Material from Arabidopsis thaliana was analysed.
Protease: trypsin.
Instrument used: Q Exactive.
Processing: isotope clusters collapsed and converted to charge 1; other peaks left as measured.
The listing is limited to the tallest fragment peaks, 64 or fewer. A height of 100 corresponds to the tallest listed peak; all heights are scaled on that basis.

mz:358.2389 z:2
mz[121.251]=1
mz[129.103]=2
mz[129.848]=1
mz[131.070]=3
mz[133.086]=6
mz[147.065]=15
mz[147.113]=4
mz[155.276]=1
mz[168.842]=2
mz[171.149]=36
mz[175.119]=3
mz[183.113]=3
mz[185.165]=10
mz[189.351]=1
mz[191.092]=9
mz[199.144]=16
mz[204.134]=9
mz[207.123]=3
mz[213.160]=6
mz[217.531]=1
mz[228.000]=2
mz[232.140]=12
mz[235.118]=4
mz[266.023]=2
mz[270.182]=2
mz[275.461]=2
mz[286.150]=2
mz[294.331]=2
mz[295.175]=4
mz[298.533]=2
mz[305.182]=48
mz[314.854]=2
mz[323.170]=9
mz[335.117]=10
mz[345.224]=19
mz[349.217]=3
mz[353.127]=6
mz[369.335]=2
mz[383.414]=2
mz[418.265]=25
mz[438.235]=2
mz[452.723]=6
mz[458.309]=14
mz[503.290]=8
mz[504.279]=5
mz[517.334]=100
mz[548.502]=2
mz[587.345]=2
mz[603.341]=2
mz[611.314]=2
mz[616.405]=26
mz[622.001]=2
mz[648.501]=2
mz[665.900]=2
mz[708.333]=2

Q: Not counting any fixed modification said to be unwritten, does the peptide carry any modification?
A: No, there is none to report.

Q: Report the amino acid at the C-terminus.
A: Lysine, i.e. K.

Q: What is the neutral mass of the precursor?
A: The neutral mass is 714.463 Da, from (m/z − 1.00728) × 2.

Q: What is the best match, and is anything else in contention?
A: VVVITGK
Estimated probability: 0.99

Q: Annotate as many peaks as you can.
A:
y1-H2O: 129.103
y1: 147.113
a2: 171.149
internal VI-CO: 185.165
b2: 199.144
y2: 204.134
internal VI: 213.160
y3: 305.182
y4: 418.265
y5: 517.334
y6: 616.405

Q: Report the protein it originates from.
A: Eukaryotic translation initiation factor 5B (AT9943_LOCUS5686, A0A7G2E3E1), residues 57 to 63 (not unique: other genes encoding it, 6).

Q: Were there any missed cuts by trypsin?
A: No.

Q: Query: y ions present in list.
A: y1, y2, y3, y4, y5 and y6.